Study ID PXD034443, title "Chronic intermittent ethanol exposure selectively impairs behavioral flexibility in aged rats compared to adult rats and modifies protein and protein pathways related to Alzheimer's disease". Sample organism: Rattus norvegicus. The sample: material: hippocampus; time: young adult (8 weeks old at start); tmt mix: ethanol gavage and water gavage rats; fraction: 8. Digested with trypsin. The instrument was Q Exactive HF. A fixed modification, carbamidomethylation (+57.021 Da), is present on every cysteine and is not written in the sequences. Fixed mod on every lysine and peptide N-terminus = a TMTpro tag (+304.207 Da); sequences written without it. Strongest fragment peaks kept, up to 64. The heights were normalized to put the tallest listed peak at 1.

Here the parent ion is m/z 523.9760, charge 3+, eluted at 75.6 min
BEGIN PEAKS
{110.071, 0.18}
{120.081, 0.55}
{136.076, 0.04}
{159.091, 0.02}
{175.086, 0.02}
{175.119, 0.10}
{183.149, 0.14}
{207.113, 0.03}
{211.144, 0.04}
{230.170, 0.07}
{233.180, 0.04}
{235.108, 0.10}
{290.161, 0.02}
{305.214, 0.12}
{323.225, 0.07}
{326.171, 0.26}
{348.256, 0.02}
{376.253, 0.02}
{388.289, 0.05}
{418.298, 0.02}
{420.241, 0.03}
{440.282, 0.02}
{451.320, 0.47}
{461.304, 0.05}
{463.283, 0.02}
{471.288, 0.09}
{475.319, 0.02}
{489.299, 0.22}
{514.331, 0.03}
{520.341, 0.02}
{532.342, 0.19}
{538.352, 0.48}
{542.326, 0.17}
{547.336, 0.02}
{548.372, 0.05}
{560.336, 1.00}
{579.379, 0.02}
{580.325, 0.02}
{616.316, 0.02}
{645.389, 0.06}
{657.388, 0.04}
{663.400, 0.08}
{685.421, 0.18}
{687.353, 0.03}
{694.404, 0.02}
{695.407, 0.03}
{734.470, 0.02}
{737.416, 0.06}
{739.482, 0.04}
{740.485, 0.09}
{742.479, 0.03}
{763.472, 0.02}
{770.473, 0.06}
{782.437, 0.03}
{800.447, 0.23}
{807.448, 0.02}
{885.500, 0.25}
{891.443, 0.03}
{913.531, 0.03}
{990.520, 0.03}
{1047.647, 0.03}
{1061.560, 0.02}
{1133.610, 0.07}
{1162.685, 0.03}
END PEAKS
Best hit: PSAPIDFSK (0.99)
Formula: C60[13C]14H118N12[15N]4O20 | Precursor mass error: +0.1 ppm | Explained intensity: 75% | Bonds covered: 7 of 8 | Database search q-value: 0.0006 | Species: Rattus norvegicus | Order not shown by the fragments: P1-S2
Explained peaks: y(1) +K = 451.320, y(2) +S = 538.352, y(3) +F = 685.421, y(4) +D = 800.447, y(5) +I = 913.531, b(2) +PS = 489.299, b(3) +A = 560.336, b(4) +P = 657.388, b(5) +I = 770.473, b(6) +D = 885.500, y(2)-H2O = 520.341, y(4)-H2O = 782.437, b(2)-H2O = 471.288, b(3)-H2O = 542.326, a(2) = 461.304, a(3) = 532.342, a(5) = 742.479, internal PI-CO = 183.149, internal FS-CO = 207.113, internal PI = 211.144, internal FS = 235.108, internal PID = 326.171, immonium F = 120.081, tag ion = 305.214